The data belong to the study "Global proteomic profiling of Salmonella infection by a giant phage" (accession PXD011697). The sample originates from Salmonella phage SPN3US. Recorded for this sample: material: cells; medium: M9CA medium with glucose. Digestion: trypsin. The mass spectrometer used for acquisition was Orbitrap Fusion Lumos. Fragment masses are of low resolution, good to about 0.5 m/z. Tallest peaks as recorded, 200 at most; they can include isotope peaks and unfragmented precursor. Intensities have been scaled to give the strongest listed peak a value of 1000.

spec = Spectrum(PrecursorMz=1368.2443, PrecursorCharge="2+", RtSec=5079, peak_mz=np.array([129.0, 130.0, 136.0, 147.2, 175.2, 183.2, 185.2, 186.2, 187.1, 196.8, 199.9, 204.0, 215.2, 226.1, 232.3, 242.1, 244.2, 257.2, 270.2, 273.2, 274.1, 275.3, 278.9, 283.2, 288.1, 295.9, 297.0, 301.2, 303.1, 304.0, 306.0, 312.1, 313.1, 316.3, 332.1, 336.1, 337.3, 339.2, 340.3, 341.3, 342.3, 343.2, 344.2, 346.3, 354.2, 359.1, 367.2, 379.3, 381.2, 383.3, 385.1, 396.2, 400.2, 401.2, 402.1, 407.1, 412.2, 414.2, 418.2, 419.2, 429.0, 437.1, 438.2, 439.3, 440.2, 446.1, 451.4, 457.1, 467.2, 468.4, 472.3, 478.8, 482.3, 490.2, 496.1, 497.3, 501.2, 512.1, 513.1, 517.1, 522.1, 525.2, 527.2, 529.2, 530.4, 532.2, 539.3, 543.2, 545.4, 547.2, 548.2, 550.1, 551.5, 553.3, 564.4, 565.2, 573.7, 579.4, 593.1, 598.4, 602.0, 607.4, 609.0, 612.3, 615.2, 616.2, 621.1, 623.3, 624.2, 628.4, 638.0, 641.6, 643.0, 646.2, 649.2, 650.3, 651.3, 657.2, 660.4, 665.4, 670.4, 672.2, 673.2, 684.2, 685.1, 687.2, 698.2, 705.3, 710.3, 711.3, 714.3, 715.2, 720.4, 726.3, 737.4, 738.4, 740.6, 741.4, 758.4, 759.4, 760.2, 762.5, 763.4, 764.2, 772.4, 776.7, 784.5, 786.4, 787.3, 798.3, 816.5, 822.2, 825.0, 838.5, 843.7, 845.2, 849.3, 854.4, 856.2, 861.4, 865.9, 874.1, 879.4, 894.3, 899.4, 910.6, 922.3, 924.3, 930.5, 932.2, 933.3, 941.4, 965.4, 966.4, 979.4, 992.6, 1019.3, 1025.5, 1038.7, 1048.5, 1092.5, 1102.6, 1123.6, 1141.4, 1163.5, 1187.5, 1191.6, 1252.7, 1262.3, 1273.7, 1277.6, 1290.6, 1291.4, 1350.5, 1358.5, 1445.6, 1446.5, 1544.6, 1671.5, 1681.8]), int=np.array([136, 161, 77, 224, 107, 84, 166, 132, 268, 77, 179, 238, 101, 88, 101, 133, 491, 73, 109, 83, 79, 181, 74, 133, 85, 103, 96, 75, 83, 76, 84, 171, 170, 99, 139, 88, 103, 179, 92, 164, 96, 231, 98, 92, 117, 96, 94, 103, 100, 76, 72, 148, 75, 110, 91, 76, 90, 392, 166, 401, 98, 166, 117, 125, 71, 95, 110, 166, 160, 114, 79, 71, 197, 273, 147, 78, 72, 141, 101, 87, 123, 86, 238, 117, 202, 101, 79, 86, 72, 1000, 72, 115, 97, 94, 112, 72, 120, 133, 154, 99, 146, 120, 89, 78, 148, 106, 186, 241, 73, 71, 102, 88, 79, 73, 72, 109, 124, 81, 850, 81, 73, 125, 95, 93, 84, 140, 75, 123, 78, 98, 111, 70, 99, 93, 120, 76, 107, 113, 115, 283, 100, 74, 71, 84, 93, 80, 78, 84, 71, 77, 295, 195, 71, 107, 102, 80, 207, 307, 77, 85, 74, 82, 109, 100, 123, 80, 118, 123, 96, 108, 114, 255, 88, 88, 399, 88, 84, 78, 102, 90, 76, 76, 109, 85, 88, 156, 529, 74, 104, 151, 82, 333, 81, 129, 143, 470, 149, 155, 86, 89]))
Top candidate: TIQALNNVSLHVPAGQIYGVIGASGAGK
ID confidence: very strong
Modifications: none
Molecular formula: C121H199N35O37
Precursor mass error: -0.9 ppm
Share of listed intensity explained: 35%
Bond coverage: 22 of 27
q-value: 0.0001
Order not shown by the fragments: T1-I2, N6-V8, P13-A14, G15-Q16
Ions assigned:
* 147.2 = y1
* 204.0 = y2
* 275.3 = y3
* 332.1 = y4
* 419.2 = y5
* 490.2 = y6
* 547.2 = y7
* 660.4 = y8
* 759.4 = y9
* 816.5 = y10
* 979.4 = y11
* 1092.5 = y12
* 1277.6 = y14
* 1445.6 = y16
* 1544.6 = y17
* 1681.8 = y18
* 215.2 = b2
* 343.2 = b3
* 414.2 = b4
* 527.2 = b5
* 854.4 = b8
* 941.4 = b9
* 1191.6 = b11
* 1290.6 = b12
* 129.0 = y1-H2O
* 257.2 = y3-H2O
* 472.3 = y6-H2O
* 798.3 = y10-H2O
* 396.2 = b4-H2O
* 623.3 = b6-H2O
* 737.4 = b7-H2O
* 1273.7 = b12-NH3
* 1163.5 = a11
* 187.1 = a2 or y2-NH3
* 136.0 = imm Y
* 548.2 = y7 iso1
* 1446.5 = y16 iso1